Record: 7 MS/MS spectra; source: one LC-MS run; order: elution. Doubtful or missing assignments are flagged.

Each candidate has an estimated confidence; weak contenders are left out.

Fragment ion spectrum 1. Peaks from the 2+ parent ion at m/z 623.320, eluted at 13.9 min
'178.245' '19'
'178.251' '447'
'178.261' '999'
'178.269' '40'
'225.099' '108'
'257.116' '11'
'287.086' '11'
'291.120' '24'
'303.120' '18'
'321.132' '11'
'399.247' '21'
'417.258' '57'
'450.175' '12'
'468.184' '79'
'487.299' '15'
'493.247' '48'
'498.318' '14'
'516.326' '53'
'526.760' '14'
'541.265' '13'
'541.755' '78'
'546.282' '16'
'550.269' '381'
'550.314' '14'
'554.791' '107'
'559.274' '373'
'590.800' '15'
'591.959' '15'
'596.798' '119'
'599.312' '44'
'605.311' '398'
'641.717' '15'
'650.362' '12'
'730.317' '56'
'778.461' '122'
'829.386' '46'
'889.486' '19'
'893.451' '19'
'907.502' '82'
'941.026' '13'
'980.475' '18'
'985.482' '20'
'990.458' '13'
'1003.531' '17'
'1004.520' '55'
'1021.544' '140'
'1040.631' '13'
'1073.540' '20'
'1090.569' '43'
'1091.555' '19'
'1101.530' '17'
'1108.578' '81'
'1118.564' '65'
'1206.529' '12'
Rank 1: HSNEYVVRNK
Match probability: 99%
Next best: nothing close
Backbone bonds with an ion: 8 of 9 | Protein match: E3 ubiquitin-protein ligase TTC3 (TTC3, P53804) | Location: 1087-1096
Annotation:
550.269	b9²⁺
1021.544	y8
778.461	y6
225.099	b2
554.791	y9²⁺
907.502	y7
1108.578	y9
468.184	b4
541.755	b9-NH3²⁺
417.258	y3
730.317	b6
1004.520	y8-NH3
516.326	y4
493.247	b8²⁺
829.386	b7
1090.569	y9-H2O
399.247	y3-H2O
985.482	b8
1091.555	y9-NH3
889.486	y7-H2O
1003.531	y8-H2O
546.282	y9-NH3²⁺
498.318	y4-H2O
541.265	b9-H2O²⁺
450.175	b4-H2O
321.132	b3-H2O

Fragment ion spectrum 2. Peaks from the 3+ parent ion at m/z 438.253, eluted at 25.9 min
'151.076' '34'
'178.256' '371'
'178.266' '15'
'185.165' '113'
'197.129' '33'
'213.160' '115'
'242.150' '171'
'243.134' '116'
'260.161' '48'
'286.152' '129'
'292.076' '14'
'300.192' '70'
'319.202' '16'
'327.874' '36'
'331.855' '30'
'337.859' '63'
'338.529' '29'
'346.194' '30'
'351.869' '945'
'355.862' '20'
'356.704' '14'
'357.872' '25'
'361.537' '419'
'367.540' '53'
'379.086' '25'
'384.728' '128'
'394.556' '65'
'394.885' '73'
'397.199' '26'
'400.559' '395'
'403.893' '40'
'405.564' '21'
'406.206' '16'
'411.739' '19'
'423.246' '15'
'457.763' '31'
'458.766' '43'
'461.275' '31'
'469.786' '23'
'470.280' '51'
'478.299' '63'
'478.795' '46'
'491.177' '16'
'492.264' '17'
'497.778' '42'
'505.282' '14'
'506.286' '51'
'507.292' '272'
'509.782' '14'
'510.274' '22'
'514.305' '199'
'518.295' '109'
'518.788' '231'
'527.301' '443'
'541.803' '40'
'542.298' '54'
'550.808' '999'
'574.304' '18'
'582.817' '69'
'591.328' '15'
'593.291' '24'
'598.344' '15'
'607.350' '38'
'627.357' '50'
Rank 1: RELRRQVDQL
Match probability: 99%
Next best: nothing close
Backbone bonds with an ion: 5 of 9 | Protein match: Vimentin (VIM, P08670) | Location: 155-164
Annotation:
527.301	b8²⁺
518.788	b8-NH3²⁺
514.305	y8²⁺
242.150	y2-H2O
286.152	b2
243.134	y2-NH3
518.295	b8-H2O²⁺
582.817	b9-NH3²⁺
260.161	y2
457.763	y7²⁺
461.275	b7-NH3²⁺
469.786	b7²⁺
411.739	b6-NH3²⁺
591.328	b9²⁺

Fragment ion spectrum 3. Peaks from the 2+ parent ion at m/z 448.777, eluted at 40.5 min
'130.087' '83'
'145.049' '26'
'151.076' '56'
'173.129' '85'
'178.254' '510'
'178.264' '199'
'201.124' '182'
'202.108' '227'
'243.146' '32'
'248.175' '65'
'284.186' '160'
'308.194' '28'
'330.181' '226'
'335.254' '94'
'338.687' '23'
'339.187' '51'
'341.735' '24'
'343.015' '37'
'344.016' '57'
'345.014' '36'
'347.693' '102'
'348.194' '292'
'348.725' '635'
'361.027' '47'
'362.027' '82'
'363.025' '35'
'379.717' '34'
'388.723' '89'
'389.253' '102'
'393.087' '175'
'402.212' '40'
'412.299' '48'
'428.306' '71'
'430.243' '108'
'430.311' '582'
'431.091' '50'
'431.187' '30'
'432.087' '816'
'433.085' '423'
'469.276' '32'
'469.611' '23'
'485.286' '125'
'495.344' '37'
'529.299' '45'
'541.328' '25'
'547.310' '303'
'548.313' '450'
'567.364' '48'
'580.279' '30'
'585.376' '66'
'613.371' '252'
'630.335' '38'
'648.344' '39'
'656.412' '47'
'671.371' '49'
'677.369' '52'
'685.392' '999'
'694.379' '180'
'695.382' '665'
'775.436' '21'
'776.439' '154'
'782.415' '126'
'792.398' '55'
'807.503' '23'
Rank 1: no confident match

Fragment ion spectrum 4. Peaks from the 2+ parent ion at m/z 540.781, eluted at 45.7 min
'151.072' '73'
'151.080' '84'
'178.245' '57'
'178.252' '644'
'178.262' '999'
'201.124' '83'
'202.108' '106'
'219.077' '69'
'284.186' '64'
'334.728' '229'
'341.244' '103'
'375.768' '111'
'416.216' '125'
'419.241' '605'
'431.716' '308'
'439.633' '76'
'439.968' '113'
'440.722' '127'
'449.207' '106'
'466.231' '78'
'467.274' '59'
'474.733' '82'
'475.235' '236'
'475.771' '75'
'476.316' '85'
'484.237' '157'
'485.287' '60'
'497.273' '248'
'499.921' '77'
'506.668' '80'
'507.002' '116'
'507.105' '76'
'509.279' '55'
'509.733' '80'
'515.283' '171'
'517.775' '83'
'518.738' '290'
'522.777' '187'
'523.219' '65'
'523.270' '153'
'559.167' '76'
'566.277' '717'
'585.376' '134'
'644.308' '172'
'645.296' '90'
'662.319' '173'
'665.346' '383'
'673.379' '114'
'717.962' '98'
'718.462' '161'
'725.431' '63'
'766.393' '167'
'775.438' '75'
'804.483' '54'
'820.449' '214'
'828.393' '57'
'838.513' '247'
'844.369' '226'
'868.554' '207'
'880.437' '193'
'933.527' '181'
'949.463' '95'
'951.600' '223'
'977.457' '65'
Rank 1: LSNTVM[Oxidation]PRF
Match probability: 99%
Next best: nothing close
Backbone bonds with an ion: 6 of 8 | Protein match: Catenin alpha-1 (CTNNA1, P35221) | Location: 579-587
Annotation:
566.277	y4
419.241	y3
665.346	y5
431.716	y7-H2O²⁺
497.273	b5-H2O
475.235	y8-H2O²⁺
880.437	y7
662.319	b6
644.308	b6-H2O
515.283	b5
766.393	y6
484.237	y8²⁺
440.722	y7²⁺
416.216	b4
949.463	y8-H2O
645.296	b6-NH3
201.124	b2

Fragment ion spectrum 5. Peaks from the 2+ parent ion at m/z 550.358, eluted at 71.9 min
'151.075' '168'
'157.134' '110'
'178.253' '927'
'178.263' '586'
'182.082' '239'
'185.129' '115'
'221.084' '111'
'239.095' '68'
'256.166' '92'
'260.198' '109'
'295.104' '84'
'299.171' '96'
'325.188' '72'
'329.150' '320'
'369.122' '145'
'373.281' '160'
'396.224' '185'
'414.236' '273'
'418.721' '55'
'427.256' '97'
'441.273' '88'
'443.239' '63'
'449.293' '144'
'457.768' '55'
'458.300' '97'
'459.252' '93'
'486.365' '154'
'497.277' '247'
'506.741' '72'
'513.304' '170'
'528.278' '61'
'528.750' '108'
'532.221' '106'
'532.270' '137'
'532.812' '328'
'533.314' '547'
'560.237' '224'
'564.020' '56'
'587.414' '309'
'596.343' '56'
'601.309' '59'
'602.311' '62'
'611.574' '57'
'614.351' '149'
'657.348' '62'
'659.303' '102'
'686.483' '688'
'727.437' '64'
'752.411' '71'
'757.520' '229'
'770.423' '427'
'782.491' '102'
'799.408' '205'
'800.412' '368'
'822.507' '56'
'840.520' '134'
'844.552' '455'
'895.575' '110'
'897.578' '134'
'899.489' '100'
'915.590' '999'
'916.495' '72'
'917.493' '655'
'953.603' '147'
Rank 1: LKEKDLLIK
Match probability: 45%
Next best: LTQALSIIKI [15%]
Annotation, taking the likeliest candidate:
373.281	y3
486.365	y4
614.351	b5
953.603	b8
840.520	b7
260.198	y2
727.437	b6
822.507	b7-H2O
596.343	b5-H2O

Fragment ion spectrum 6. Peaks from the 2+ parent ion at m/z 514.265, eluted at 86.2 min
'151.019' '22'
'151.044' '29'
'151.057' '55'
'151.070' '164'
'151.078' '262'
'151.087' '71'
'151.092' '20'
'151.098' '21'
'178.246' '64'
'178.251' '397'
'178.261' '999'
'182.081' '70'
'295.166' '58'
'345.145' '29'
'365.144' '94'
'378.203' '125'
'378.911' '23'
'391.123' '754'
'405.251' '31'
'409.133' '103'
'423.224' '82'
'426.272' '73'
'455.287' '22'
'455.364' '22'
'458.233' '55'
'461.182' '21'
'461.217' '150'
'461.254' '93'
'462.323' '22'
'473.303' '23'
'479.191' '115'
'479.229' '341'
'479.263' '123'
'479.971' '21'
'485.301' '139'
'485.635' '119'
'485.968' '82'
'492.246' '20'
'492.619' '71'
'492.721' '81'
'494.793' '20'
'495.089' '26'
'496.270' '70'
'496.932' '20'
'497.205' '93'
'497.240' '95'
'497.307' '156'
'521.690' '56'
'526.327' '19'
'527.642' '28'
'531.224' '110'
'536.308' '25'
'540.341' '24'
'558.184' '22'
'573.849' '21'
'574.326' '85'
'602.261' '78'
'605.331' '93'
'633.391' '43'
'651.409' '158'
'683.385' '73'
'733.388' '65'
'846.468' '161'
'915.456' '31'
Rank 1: AAGLLAWYY
Match probability: 80%
Next best: nothing close
Annotation:
497.307	b6
531.224	y3
602.261	y4
426.272	b5
683.385	b7
182.081	y1
345.145	y2

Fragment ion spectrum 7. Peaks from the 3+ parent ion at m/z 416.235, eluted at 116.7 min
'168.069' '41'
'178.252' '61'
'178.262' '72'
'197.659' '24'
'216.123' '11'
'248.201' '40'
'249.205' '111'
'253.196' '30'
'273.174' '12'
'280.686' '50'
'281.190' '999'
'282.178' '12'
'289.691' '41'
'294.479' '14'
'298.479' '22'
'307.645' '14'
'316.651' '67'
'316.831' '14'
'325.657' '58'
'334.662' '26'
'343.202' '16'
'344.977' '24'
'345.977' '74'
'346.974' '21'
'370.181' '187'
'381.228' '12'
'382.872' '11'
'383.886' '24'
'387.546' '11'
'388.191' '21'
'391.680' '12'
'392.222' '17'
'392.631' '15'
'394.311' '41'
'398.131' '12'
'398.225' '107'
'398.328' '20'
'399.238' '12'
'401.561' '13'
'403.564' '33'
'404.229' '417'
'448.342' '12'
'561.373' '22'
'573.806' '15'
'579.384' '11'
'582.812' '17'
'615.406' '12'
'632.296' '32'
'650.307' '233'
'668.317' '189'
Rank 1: unidentified

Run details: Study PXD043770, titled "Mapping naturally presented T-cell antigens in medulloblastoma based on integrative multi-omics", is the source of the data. The material is from Homo sapiens. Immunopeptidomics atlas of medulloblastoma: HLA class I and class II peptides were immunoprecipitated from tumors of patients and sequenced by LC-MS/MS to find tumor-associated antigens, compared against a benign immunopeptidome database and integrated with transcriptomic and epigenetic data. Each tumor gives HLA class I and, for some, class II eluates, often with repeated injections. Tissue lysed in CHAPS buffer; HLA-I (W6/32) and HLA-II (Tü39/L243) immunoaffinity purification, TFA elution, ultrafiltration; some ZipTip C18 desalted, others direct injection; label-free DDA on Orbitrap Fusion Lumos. No protease digestion was performed before the peptides were measured. Which instrument and fragmentation? Orbitrap Fusion Lumos and CID.